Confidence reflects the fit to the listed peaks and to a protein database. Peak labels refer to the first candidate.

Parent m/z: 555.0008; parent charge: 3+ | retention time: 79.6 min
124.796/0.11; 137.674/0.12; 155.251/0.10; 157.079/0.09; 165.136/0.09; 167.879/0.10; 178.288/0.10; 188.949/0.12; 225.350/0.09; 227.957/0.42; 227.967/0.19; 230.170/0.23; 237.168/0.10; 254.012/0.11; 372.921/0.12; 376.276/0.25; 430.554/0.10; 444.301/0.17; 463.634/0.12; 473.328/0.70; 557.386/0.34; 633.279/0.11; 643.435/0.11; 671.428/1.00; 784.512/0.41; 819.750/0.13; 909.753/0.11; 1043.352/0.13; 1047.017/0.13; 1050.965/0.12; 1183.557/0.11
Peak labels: 376.28: y1 +K(+229.16), 473.33: y2 +P, 237.17: y2++, 444.30: b2 +(+229.16)-TI, 557.39: b3 +L, 671.43: b4 +N, 784.51: b5 +L, 643.44: a4, 230.17: cleaved tag
Proposed sequence: (+229.16)-TILNLMTSSPK(+229.16) (99%)
Mods: a TMT 6/10/11-plex tag on the N-terminus and a TMT 6/10/11-plex tag on K11; Elemental formula: C68[13C]8H133N15[15N]2O21S; Monoisotopic mass: 1661.9792 Da; Error: +0.8 ppm; Explained intensity: 54%; Bonds covered: 6 of 10; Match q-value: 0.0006; Neutral mass: 1661.981 Da; Residues whose order the peaks leave open: T1-I2, M6-S9

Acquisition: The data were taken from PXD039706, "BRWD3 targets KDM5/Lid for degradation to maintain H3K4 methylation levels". The sample under study is from Drosophila melanogaster. Sample details: material: embryos; time: 18-24 h after egg laying; extract: anti-HA immunoprecipitation; mixed conditions: BRWD3-HA IP and Oregon-R control IP, 3 replicates each. Cleaved with trypsin. Spectra were acquired by HCD fragmentation; the instrument was Orbitrap Fusion.